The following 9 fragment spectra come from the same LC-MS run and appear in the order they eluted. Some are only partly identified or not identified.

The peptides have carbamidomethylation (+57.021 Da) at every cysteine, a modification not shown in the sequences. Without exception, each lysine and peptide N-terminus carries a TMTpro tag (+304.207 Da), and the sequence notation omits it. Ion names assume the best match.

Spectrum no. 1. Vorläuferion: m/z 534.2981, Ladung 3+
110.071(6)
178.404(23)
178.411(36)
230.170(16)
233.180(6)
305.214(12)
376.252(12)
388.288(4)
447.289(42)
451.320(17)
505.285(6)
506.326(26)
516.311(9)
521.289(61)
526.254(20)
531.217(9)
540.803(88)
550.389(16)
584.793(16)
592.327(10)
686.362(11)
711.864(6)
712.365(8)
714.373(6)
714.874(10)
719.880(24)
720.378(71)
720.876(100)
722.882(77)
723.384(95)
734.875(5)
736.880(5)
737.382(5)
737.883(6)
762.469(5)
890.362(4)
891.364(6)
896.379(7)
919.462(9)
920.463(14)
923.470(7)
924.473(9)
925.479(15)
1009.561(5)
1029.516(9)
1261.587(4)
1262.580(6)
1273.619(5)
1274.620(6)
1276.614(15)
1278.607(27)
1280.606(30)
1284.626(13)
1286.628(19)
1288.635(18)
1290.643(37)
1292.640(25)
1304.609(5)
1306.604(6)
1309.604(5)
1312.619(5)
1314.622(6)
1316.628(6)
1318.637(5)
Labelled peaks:
  451.320 y1
  550.389 y2
  1009.561 y6
  505.285 y6++
  540.803 y7++
  521.289 b2
  592.327 b3
  305.214 cleaved tag
Candidate: TDAPQPDVK + a sodium ion in place of a proton (+21.982 Da) (site open)
Posterior probability: 0.90

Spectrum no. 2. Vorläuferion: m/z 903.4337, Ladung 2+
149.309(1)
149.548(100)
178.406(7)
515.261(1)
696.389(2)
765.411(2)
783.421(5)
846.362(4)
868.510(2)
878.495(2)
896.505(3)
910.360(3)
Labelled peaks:
  910.360 y8
  696.389 b3
  783.421 b4
  896.505 b5
  846.362 y8-CH4SO
  765.411 b4-H2O
  878.495 b5-H2O
  868.510 a5
Candidate: YLDSIPPGQYM(ox)DS
Posterior probability: 0.70
Not ruled out: YLDSIPP(ox)GQYMDS 0.20

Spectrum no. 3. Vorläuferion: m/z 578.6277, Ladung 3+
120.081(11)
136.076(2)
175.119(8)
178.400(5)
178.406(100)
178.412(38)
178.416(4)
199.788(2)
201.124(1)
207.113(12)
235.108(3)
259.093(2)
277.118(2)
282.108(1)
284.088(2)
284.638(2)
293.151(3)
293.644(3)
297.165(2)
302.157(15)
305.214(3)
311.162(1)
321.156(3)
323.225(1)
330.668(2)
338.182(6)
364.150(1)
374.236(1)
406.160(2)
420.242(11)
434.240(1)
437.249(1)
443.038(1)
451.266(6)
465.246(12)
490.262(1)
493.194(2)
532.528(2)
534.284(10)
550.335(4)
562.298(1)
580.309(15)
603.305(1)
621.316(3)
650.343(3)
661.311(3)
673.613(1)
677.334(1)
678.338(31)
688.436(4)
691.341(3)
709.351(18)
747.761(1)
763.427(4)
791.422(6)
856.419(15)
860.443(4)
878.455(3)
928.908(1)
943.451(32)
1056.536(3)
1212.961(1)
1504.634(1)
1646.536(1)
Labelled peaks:
  175.119 y1
  338.182 y2
  451.266 y3
  580.309 y4
  709.351 y5
  856.419 y6
  943.451 y7
  1056.536 y8
  420.242 b1
  534.284 b2
  621.316 b3
  678.338 b4
  791.422 b5
  878.455 b6
  321.156 y2-NH3
  434.240 y3-NH3
  562.298 y4-H2O
  691.341 y5-H2O
  603.305 b3-H2O
  661.311 b4-NH3
  860.443 b6-H2O
  650.343 a4
  763.427 a5
  201.124 internal LS
  207.113 internal SF-CO
  235.108 internal SF
  259.093 internal EE
  277.118 internal FE
  364.150 internal SFE
  406.160 internal FEE
  493.194 internal SFEE
  120.081 F immonium
  136.076 Y immonium
  305.214 cleaved tag
Candidate: N(deam)NSGLSFEELYR
Posterior probability: 0.95
Matched intensity: 51% | Residues whose order the peaks leave open: none

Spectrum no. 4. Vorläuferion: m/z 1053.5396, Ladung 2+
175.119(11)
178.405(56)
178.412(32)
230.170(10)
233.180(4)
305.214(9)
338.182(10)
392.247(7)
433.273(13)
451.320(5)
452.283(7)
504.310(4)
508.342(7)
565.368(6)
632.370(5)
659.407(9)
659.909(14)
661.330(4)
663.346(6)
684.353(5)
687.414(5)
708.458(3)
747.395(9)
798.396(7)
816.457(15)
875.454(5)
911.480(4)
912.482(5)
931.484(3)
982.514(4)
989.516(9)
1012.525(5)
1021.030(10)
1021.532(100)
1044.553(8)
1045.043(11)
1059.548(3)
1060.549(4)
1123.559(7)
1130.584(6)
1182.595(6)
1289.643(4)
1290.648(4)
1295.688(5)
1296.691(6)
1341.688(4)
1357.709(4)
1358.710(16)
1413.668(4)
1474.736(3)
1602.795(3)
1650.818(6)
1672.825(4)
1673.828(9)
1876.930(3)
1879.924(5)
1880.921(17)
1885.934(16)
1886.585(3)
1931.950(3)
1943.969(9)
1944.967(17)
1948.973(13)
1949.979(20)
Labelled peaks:
  175.119 y1
  687.414 y6
  816.457 y7
  931.484 y8
  1358.710 y11
  1672.825 y14
  433.273 b1
  504.310 b2
  632.370 b3
  747.395 b4
  875.454 b5
  1289.643 b8
  1341.688 y11-NH3
  305.214 cleaved tag
  1290.648 b8 iso1
  1673.828 y14 iso1
Candidate: QAQDQWLDEQLSIAR picked at isotope +1
Posterior probability: 0.90
Matched intensity: 19% | Residues whose order the peaks leave open: W6-L7, Q10-A14

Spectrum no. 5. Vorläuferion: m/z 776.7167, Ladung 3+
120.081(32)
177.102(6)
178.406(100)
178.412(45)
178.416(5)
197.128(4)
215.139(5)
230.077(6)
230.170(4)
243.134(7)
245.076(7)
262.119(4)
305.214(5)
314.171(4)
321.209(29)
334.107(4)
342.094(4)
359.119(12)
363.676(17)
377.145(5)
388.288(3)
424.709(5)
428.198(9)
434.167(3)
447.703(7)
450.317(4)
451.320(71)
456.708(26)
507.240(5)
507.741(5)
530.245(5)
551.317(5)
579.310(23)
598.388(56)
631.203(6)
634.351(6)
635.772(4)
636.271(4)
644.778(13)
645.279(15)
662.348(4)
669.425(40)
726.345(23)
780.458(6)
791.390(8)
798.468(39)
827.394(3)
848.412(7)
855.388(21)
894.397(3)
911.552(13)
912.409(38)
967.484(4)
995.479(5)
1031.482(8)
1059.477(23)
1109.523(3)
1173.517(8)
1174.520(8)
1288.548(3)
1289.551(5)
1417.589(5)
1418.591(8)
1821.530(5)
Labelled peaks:
  451.320 y1
  598.388 y2
  669.425 y3
  798.468 y4
  911.552 y5
  579.310 b2
  726.345 b3
  855.388 b4
  912.409 b5
  1059.477 b6
  1173.517 b7
  1288.548 b8
  1417.589 b9
  780.458 y4-H2O
  662.348 b3-CH4SO
  791.390 b4-CH4SO
  848.412 b5-CH4SO
  894.397 b5-H2O
  995.479 b6-CH4SO
  1109.523 b7-CH4SO
  551.317 a2
  827.394 a4
  1031.482 a6
  215.139 internal EL-CO
  230.077 internal ND
  243.134 internal EL
  245.076 internal DE
  262.119 internal FN
  314.171 internal LEA
  334.107 internal M(ox)EG
  359.119 internal NDE
  377.145 internal FND
  434.167 internal GFND
  120.081 F immonium
  305.214 cleaved tag
  1174.520 b7 iso1
  1289.551 b8 iso1
  1418.591 b9 iso1
Candidate: Q(-nh3)YM(ox)EGFNDELEAFK
Posterior probability: 0.75

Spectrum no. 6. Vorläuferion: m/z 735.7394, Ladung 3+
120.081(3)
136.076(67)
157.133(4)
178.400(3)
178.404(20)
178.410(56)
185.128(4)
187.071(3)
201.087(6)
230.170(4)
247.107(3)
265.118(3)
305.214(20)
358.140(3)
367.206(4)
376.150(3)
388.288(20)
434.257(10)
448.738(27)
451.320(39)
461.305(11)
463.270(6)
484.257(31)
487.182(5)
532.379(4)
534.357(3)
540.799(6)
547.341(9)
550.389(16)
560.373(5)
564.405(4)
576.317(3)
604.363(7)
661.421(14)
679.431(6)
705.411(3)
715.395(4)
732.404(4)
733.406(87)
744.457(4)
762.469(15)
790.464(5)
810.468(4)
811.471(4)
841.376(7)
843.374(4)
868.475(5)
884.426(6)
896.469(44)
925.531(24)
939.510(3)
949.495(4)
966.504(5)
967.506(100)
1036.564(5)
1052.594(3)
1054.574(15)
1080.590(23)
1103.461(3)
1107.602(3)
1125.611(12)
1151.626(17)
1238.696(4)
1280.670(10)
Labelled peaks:
  451.320 y1
  550.389 y2
  679.431 y3
  762.469 y4
  925.531 y5
  463.270 y5++
  1054.574 y6
  1125.611 y7
  1238.696 y8
  434.257 b1
  547.341 b2
  604.363 b3
  733.406 b4
  896.469 b5
  967.506 b6
  1080.590 b7
  1151.626 b8
  1280.670 b9
  532.379 y2-H2O
  661.421 y3-H2O
  744.457 y4-H2O
  1036.564 y6-H2O
  1107.602 y7-H2O
  715.395 b4-H2O
  949.495 b6-H2O
  705.411 a4
  868.475 a5
  939.510 a6
  1052.594 a7
  157.133 internal AL-CO
  185.128 internal AL
  187.071 internal GE
  201.087 internal AE
  247.107 internal YT(-h2o)
  358.140 internal EYT(-h2o)-H2O
  376.150 internal EYT(-h2o)
  136.076 Y immonium
  305.214 cleaved tag
Candidate: ELGEYALAEYT(-h2o)EVK
Posterior probability: 0.80
Not ruled out: ELGEYALAEYTE(-h2o)VK 0.05

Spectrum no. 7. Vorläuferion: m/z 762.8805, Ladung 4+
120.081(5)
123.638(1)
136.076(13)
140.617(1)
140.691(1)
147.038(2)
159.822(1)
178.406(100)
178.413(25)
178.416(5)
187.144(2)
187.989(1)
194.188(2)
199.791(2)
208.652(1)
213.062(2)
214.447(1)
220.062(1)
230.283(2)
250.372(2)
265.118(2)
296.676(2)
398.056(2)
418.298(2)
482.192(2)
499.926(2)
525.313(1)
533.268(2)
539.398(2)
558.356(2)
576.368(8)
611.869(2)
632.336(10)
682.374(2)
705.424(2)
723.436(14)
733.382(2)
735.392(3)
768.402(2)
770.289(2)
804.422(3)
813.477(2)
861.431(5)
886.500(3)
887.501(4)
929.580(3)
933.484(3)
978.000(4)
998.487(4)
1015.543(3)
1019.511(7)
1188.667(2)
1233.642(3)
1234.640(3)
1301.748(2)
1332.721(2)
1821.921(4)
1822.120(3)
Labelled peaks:
  632.336 y6
  733.382 y7
  804.422 y8
  1019.511 y10
  1233.642 y12
  1332.721 y13
  418.298 b1
  576.368 b3
  723.436 b4
  886.500 b5
  1015.543 b6
  558.356 b3-H2O
  705.424 b4-H2O
  120.081 F immonium
  136.076 Y immonium
  1234.640 y12 iso1
Candidate: LASFYEDGGDEDIVTISQATPSSVSR
Posterior probability: 0.90
Matched intensity: 28% | Residues whose order the peaks leave open: A2-S3, D7-I13, T15-I16, S17-Q18, P21-R26

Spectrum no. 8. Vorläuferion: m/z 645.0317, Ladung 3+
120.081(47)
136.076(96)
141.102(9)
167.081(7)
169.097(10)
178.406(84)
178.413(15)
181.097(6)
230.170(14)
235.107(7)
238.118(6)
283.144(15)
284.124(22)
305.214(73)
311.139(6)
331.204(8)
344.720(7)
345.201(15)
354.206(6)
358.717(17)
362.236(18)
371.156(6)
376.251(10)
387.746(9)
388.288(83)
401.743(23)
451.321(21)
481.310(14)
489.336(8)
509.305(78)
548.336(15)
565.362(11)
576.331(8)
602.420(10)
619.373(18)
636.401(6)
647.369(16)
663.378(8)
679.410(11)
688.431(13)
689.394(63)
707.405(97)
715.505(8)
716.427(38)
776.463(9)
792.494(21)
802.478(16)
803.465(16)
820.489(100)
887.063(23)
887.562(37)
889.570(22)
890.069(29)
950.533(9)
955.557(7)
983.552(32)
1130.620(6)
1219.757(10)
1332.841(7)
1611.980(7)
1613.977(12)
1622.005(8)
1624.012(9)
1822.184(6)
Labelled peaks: no ion series assigned
Candidate: not identified

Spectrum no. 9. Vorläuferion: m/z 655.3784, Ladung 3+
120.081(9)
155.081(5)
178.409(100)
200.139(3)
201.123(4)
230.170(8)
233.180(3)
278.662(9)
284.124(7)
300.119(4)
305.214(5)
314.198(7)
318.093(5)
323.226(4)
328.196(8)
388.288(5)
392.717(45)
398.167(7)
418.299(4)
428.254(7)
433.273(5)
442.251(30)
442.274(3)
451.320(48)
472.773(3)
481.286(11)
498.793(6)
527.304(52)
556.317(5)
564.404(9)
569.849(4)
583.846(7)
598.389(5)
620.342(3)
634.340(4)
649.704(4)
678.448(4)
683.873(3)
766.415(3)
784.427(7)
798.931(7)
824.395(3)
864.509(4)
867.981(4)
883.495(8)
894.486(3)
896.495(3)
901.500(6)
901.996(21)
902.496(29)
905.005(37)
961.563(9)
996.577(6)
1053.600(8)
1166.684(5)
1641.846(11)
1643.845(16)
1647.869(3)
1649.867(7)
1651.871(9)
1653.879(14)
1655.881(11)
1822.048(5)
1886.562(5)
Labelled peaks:
  451.320 y1
  442.274 b1
  556.317 b2
  278.662 b2++
  784.427 b4
  392.717 b4++
  527.304 b6++
  766.415 b4-H2O
  305.214 cleaved tag
Candidate: HNEVRIDTNQK picked at isotope +2
Posterior probability: 0.75

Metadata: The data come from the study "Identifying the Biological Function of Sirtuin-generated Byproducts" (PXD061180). Species of origin: Homo sapiens. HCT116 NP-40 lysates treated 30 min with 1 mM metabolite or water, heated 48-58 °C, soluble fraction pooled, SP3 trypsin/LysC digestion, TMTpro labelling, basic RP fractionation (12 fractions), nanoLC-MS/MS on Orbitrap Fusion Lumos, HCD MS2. Experimental condition: strain: HCT116; material: cell lysate; extract: soluble fraction after 48-58 °C heat gradient; multiplexed treatments: water control, O-acetyl-ADP-ribose, ADP-ribose, nicotinamide, NAD, AMP (1 mM each). Digestion of the proteins employed trypsin. Instrument used: Orbitrap Fusion Lumos. Fragmentation used: HCD.